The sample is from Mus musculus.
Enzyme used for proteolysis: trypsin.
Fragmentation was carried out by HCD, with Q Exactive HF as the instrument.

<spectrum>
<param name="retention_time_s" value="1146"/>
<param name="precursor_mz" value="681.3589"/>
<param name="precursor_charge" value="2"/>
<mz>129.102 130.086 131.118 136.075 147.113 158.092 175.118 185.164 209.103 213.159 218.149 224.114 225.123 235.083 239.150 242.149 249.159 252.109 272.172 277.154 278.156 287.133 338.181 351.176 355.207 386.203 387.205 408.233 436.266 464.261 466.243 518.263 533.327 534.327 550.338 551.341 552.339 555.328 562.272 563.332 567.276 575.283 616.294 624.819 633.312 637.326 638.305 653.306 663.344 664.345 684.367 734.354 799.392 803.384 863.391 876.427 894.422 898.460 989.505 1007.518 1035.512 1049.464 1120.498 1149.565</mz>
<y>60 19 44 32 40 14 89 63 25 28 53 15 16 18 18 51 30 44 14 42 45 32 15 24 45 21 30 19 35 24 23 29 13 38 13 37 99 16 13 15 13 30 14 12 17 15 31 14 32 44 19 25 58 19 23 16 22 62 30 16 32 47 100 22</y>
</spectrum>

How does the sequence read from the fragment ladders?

Precursor record: m/z 681.3589 | charge 2+ | neutral mass 1360.703 Da.

y fragments, read from the C-terminus, starting with one water and one proton (19.018):
y1 147.113: +128.095 = K
y2 218.149: +71.036 = A
y3 355.207: +137.058 = H
y5 555.328: +200.121 = a gap that could be L/I + S, or T + V
y6 684.367: +129.039 = E
y7 799.392: +115.025 = D
y8 898.460: +99.068 = V
y9 1035.512: +137.052 = H
y10 1149.565: +114.053 = N
From: last y ion; to: whole peptide (MH+); difference: 212.15 = a gap that could be L/I + V

b ions, from the N-terminus, starting at a proton (1.007):
b2 213.159: +212.152 = a gap that could be L/I + V
b4 464.261: +251.102 = a gap that could be H + N
b5 563.332: +99.071 = V
b? 894.422: +331.090 = residues not identified by this step
b? 1007.518: +113.096 = L/I
Delta mass, final b ion to full peptide (MH+ minus water): 336.18 = residues not identified by this step

From b 894.422, y 555.328 and the neutral mass: 87.03 = S

That gives {212.152}NHVDESLHAK; these steps do not settle the rest. Mass does not tell L from I, so L stands for either.

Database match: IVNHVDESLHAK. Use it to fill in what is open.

Gap 212.152 -> IV (212.152)
Total: 1360.710 Da calculated, 1360.703 Da from the precursor.

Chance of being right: 0.99
Peak labels: {"a(2)": 185.16, "y(8)": 898.46, "y(1)-H2O": 129.10, "y(7)": 799.39, "y(2)": 218.15, "y(3)": 355.21, "y(1)": 147.11, "a(4)": 436.27, "y(9)": 1035.51, "b(9)-H2O": 989.51, "y(10)++": 575.28, "y(9)++": 518.26, "b(2)": 213.16, "int VNH": 351.18, "b(4)": 464.26, "y(10)": 1149.57, "b(8)": 894.42, "y(6)": 684.37, "y(1)-NH3": 130.09, "b(9)": 1007.52, "b(8)-H2O": 876.43, "y(5)": 555.33, "b(5)": 563.33, "y(3)-NH3": 338.18, "y(11)++": 624.82}
Likely co-fragmented peptide: LQAGEETASHYR/2 at m/z 681.32, with y(1) 175.12, b(2) 242.15, y(4) 562.27, y(5) 633.31, y(6) 734.35, y(9) 1049.46, y(10) 1120.50